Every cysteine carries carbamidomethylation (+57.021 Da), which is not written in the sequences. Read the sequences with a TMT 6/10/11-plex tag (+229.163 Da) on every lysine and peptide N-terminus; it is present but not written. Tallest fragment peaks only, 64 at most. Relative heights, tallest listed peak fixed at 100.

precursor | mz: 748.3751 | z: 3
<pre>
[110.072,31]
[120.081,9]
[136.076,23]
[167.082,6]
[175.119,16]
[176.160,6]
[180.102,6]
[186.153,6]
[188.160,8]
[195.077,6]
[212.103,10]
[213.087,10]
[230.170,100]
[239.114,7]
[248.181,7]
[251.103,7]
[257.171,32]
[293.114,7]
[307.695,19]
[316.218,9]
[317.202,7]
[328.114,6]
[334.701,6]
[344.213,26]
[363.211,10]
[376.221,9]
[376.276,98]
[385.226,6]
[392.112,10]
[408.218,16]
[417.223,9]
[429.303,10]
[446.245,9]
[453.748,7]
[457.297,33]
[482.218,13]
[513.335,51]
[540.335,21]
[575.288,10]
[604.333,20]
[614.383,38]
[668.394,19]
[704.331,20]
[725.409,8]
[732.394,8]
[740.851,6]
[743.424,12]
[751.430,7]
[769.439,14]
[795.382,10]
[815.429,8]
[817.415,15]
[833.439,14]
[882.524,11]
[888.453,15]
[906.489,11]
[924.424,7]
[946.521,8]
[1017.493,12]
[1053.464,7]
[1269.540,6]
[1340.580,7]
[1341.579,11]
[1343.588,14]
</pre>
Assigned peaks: 110.072 -> imm. H | 136.076 -> imm. Y | 230.170 -> whole tag | 239.114 -> internal TH | 257.171 -> y2++ | 293.114 -> internal YE | 307.695 -> y3++ | 316.218 -> a1 | 344.213 -> b1 | 363.211 -> y4-H2O++ | 376.276 -> y1 | 392.112 -> internal M[+15.9949]ED | 429.303 -> a2 | 453.748 -> y5++ | 457.297 -> b2 | 513.335 -> y2 | 540.335 -> b3-CH4SO | 604.333 -> b3 | 614.383 -> y3 | 668.394 -> b4-CH4SO | 725.409 -> y4-H2O | 732.394 -> b4 | 743.424 -> y4 | 769.439 -> b5-CH4SO | 815.429 -> b5-H2O | 833.439 -> b5 | 882.524 -> b6-CH4SO | 906.489 -> y5 | 946.521 -> b6
Sequences that fit:
1. NLM[+15.9949]QTLM[+15.9949]EDYETHK | 0.99
Monoisotopic mass: 2242.1016 Da
Precursor mass error: +0.9 ppm
Explained intensity: 67%
Protein's organism: Mus musculus
Order not fixed by the main ion series: M7-D9

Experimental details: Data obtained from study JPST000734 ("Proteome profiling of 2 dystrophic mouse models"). Material from Mus musculus was analysed. Conditions of this sample: strain: C57BL/6 background; material: tibialis anterior muscle; health: mixed: healthy and Duchenne muscular dystrophy models; multiplexed genotypes: wild type, mdx, mdx52 (3 mice each); fraction: IEF fraction 68. Cleavage enzyme: trypsin. Fragmentation was carried out by HCD, with Q Exactive as the instrument.